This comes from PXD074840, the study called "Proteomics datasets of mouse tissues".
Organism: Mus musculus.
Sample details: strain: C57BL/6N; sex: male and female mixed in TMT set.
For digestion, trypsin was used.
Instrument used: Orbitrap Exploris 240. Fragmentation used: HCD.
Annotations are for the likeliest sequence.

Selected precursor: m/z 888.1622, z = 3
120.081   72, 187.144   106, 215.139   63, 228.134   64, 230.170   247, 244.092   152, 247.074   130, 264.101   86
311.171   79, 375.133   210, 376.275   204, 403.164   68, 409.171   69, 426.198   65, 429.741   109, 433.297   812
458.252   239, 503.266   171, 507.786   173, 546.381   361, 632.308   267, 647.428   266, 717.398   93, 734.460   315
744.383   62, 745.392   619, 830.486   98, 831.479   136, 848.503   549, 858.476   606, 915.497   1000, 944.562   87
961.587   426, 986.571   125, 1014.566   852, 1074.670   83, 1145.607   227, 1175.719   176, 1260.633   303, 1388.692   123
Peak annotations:
187.144: int(TI-CO)
215.139: int(TI)
228.134: int(QV)
230.170: tag ion
244.092: int(DQ)
247.074: int(MD)
375.133: int(MDQ)
376.275: y1
403.164: int(GVMD)
433.297: y2
503.266: b3
546.381: y3
632.308: b4
647.428: y4
717.398: a5
734.460: y5
745.392: b5
830.486: y6-H2O
831.479: y6-NH3
848.503: y6
858.476: b6
915.497: b7
944.562: y7-NH3
961.587: y7
986.571: a8
1014.566: b8
1074.670: y8
1145.607: b9
1175.719: y9
1260.633: b10
1388.692: b11
Best candidate: (+229.16)-GTDELLGVMDQVTIINSTLGK(+229.16) [very high]
Modified residues: a TMT 6/10/11-plex tag on the N-terminus and a TMT 6/10/11-plex tag on K21
Molecular formula: C110[13C]8H202N26[15N]2O38S
Calculated mass: 2661.4665 Da
Precursor mass error: -0.6 ppm
Explained intensity: 90%
Bond coverage: 18 of 20
Order taken from the database: G1-D3